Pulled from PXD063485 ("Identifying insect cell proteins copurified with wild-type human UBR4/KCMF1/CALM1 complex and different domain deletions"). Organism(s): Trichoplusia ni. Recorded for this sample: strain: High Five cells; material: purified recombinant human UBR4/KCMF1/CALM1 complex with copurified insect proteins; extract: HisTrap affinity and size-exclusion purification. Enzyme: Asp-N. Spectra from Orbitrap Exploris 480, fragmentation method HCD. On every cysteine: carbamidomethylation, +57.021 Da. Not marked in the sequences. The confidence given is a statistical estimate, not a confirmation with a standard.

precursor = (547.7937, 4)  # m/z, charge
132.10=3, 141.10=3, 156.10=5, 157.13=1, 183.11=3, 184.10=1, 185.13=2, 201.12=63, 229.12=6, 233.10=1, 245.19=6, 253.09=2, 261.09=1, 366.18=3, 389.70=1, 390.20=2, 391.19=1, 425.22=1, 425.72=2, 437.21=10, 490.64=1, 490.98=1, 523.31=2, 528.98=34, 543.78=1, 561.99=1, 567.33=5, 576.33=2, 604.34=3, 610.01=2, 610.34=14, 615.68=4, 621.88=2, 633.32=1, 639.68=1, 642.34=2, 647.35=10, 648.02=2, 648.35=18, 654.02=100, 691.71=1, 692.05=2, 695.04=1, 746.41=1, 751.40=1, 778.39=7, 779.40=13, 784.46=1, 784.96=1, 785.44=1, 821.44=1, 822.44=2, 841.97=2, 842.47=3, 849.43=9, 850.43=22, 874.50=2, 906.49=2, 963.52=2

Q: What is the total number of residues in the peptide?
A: It has 17 residues.

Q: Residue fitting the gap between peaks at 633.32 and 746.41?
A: The interval measures 113.09 and matches leucine or isoleucine (L/I), residue mass 113.08.

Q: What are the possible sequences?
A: DIMEDWRLVRKLLERTD [secure, 99%]

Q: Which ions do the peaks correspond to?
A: 201.12 is a2, 229.12 is b2, 233.10 is internal ME-CO, 261.09 is internal ME, 391.19 is y3, 528.98 is y12^3, 567.33 is y13^3, 610.34 is y14^3, 621.88 is y10^2, 633.32 is y5, 654.02 is y15^3, 691.71 is y16^3, 692.05 is y16^3 M+1, 746.41 is y6, 784.46 is y12-NH3^2, 784.96 is y12-NH3^2 M+1, 841.97 is y13-NH3^2, 842.47 is y13-NH3^2 M+1, 874.50 is y7, 906.49 is y14-NH3^2

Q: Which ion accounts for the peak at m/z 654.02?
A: m/z 654.02, ion y15^3, the last 15 residues (MEDWRLVRKLLERTD), charge 3+.

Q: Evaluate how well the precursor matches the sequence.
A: Taking 547.7940 as the calculated m/z, the error equals -0.6 ppm.

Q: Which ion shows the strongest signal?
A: m/z 654.02 is due to y15^3, that is, the last 15 residues (MEDWRLVRKLLERTD), charge 3+.